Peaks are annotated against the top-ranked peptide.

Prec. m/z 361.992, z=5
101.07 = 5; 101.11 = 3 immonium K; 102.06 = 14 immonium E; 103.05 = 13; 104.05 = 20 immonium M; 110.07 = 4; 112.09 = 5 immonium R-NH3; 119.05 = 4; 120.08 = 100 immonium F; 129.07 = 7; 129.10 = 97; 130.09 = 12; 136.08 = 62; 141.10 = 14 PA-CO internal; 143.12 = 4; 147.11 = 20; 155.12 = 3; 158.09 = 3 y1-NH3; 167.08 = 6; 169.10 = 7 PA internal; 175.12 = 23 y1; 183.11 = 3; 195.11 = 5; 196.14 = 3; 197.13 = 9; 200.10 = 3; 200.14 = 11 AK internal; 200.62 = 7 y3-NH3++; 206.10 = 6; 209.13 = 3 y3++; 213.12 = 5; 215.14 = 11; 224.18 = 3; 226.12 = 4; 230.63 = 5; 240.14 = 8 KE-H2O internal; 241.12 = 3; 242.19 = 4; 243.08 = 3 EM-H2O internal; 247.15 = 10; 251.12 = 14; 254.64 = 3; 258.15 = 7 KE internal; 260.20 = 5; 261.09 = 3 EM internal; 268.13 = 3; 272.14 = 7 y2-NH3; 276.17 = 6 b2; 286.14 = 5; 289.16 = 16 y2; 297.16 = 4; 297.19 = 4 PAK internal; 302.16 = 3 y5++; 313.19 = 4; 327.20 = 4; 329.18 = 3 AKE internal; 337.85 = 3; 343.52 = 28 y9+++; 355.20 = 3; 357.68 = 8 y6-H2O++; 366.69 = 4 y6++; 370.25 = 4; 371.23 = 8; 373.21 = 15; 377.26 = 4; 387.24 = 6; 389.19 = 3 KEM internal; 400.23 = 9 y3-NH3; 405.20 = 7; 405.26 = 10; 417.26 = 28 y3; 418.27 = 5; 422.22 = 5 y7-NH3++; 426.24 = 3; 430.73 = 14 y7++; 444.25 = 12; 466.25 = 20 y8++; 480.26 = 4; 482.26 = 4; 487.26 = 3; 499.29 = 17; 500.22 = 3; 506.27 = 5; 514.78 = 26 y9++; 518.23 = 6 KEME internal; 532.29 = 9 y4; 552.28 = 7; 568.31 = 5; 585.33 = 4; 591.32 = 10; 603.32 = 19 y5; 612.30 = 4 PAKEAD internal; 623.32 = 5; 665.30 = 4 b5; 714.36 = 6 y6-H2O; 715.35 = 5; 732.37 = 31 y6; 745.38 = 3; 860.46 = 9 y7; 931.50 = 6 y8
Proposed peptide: FKEMELPAKEADKNR
Assignment confidence: 0.99
Theoretical neutral mass: 1804.9142 Da | Explained intensity: 50% | Source protein: Plectin (PLEC, Q15149) | Residues: 461-475 | Protein's organism: Homo sapiens | Order taken from the database: F1-K2, E3-E5

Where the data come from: Sample source (organism): Homo sapiens. Sample conditions: material: cell line; strain: OVCA433. Protein digestion was performed with trypsin. Spectra were acquired by HCD fragmentation.